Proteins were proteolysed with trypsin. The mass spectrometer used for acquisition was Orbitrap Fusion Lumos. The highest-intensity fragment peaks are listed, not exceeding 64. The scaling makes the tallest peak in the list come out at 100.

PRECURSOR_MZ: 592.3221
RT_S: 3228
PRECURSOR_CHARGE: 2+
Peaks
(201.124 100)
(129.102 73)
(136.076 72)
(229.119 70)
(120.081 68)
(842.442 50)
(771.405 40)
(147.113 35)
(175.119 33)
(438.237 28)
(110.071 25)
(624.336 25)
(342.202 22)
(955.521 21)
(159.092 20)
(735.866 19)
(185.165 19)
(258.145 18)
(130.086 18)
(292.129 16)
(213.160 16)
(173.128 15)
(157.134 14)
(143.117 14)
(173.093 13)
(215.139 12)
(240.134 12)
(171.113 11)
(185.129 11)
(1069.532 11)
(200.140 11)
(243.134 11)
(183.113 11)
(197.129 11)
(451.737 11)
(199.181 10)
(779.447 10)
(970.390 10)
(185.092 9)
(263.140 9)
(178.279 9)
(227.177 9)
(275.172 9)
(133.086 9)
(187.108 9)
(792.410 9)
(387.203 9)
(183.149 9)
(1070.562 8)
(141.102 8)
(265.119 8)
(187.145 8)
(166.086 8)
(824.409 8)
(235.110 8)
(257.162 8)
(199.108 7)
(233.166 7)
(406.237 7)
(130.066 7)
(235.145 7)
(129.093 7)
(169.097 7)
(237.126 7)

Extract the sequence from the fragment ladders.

Charge 2+ and m/z 592.3221 put the neutral mass of the precursor at 1182.630 Da.

y ions in order from the C-terminus, measured from water plus a proton (19.018):
y1 147.113: +128.095 = K
y2 275.172: +128.059 = Q
y3 438.237: +163.065 = Y
y? 624.336: +186.099 = possibly W, or S + V (order not shown)
y? 771.405: +147.069 = F
y? 842.442: +71.037 = A
y? 955.521: +113.079 = L/I
Step from the final y ion to the whole peptide (MH+): 228.12 = possibly D + L/I, or E + V (order not shown)

Series: b; read from: N-terminus; start: a proton (1.007):
b2 229.119: +228.112 = possibly D + L/I, or E + V, or M + P (order not shown)
b3 342.202: +113.083 = L/I

Putting the steps together: [gap 228.112]LAF[gap 186.099]YQK. This is not a full sequence. L = Leu or Ile.

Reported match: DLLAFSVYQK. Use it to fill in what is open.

228.112 Da is DL, whose residues add up to 228.111.
186.099 Da is SV, whose residues add up to 186.100.
The peptide's calculated mass is 1182.628 Da.

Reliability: secure, 99%
Ions assigned:
mz,ion
120.081,F immonium
129.102,y1-H2O
130.086,y1-NH3
136.076,Y immonium
147.113,y1
157.134,internal-LA-CO
169.097,internal-SV-H2O
185.129,internal-LA
187.108,internal-SV
199.181,internal-LL-CO
201.124,a2
227.177,internal-LL
229.119,b2
235.110,internal-FS
235.145,internal-VY-CO
257.162,y2-H2O
258.145,y2-NH3
263.140,internal-VY
275.172,y2
292.129,internal-YQ
342.202,b3
438.237,y3
624.336,y5
771.405,y6
842.442,y7
955.521,y8